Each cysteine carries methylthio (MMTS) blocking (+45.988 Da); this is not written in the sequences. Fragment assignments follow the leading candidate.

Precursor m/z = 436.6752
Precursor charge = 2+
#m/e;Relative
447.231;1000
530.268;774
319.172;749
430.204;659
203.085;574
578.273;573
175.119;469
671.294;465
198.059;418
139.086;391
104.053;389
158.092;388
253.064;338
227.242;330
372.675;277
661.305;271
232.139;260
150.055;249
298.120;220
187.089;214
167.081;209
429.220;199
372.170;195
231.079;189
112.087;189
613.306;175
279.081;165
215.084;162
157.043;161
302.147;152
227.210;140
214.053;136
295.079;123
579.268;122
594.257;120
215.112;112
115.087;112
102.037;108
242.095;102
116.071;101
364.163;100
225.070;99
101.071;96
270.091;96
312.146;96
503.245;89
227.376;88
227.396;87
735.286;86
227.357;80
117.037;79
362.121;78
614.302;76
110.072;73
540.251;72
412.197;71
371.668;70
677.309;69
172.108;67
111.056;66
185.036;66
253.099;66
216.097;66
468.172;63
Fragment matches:
175.119 → y1 +R
232.139 → y2 +G
319.172 → y3 +S
447.231 → y4 +Q
578.273 → y5 +M
295.079 → b2 +M(+15.99)M(+15.99)
158.092 → y1-NH3
215.112 → y2-NH3
302.147 → y3-NH3
429.220 → y4-H2O
430.204 → y4-NH3
661.305 → y6-CH4SO
231.079 → b2-CH4SO
362.121 → b3-CH4SO
101.071 → immonium Q
104.053 → immonium M
112.087 → immonium R-NH3
Suggested sequence: M(+15.99)M(+15.99)MQSGR
Estimated confidence: likely, 70%
Other possibilities: M(+15.99)MM(+15.99)QSGR [unlikely, 20%]
The peaks do not settle the modification site.
Neutral mass: 871.336 Da

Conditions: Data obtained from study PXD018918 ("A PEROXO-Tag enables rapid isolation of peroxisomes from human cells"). Sample origin: Homo sapiens. Conditions of this sample: strain: HEK293T; material: whole-cell lysate; extract: none (whole-cell digest); pool: Control-PEROXO and HA-PEROXO cells combined, high pH fractionated. Proteolytic enzyme: trypsin. Mass spectrometer used: Q Exactive HF-X.